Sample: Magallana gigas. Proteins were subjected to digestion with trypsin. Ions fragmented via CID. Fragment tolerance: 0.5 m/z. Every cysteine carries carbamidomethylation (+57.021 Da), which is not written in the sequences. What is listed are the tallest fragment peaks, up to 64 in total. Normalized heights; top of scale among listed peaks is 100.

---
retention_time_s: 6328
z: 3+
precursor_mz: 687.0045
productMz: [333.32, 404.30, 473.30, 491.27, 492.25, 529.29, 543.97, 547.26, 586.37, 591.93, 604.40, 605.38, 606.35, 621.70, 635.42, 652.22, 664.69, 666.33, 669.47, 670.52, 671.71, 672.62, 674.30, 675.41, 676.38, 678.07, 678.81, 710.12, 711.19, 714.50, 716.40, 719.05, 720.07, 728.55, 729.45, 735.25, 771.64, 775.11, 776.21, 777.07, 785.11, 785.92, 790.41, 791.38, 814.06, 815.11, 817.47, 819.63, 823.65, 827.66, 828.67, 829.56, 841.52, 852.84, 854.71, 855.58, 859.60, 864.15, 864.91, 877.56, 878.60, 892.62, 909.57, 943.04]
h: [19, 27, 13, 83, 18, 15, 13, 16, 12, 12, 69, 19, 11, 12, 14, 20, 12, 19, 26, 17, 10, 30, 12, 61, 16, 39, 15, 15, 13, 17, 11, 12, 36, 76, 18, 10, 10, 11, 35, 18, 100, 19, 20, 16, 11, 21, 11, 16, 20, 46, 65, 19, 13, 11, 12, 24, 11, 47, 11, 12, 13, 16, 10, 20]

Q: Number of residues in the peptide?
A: Residue count: 19.

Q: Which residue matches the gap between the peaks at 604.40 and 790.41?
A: A gap of 186.01 fits tryptophan (W), residue mass 186.08.

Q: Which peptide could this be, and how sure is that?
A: GVHQALNAFDESWISAGTR
Estimated probability: 99%
Competing matches: n/a

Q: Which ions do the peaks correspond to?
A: 333.32 y3, 404.30 y4, 473.30 y5-H2O, 491.27 y5, 492.25 y5 iso1, 586.37 y6-H2O, 591.93 b11++, 604.40 y6, 605.38 y6 iso1, 728.55 b13++, 785.11 b14++, 790.41 y7, 819.63 y15++ or b15-H2O++, 828.67 b15++, 864.15 b16++, 877.56 y8, 892.62 b17++, 943.04 b18++ or y17-H2O++

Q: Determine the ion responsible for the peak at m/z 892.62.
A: Peak m/z 892.62 -> b17++: the first 17 residues (GVHQALNAFDESWISAG), charge 2+.

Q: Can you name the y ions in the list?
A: y3, y4, y5, y6, y7 and y8.